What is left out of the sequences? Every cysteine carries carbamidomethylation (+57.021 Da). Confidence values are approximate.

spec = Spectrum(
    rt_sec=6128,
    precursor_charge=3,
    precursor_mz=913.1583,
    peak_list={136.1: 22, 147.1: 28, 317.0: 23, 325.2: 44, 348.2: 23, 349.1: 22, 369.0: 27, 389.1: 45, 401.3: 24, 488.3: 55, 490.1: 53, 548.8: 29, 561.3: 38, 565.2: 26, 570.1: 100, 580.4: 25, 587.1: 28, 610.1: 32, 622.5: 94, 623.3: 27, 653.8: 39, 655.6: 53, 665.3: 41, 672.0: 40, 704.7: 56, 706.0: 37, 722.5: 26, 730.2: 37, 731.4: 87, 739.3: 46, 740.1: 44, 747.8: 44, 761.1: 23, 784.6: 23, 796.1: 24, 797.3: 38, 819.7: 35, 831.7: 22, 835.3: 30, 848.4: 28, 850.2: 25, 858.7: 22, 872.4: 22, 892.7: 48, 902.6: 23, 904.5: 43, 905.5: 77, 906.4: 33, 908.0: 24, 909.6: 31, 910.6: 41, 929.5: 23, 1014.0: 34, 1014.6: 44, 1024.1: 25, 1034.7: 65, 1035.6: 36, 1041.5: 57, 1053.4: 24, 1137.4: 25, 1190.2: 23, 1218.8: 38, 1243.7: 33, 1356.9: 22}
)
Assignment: LPAALHPWATNALYALESSGLATLEK
Certainty: 90%
Molecular formula: C126H197N31O37; Cleavages seen: 12 of 25; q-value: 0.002
Annotated peaks: b12++ = 622.5, y7 = 731.4, y9 = 905.5, y10 = 1034.7, y4 = 490.1, y3 = 389.1, y14++ = 747.8, y5 = 561.3, y12 = 1218.8, y10 M+1 = 1035.6, y23+++ = 819.7, b12 = 1243.7, y9 M+1 = 906.4, y12++ = 610.1, y1 = 147.1, b11++ = 587.1, b15++ or y22+++ = 796.1, b17-H2O++ = 908.0, a9 = 929.5, b13 = 1356.9, Y immonium = 136.1, y16-H2O++ = 831.7

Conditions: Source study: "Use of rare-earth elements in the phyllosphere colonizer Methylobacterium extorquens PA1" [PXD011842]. Organism: Methylorubrum extorquens PA1. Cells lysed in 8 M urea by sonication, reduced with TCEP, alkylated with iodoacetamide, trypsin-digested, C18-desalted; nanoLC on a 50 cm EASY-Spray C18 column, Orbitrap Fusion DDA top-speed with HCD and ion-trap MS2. enzyme=trypsin. The peptide ions were fragmented by HCD; the mass spectrometer was Orbitrap Fusion. Fragment m/z values are accurate only to about 0.5.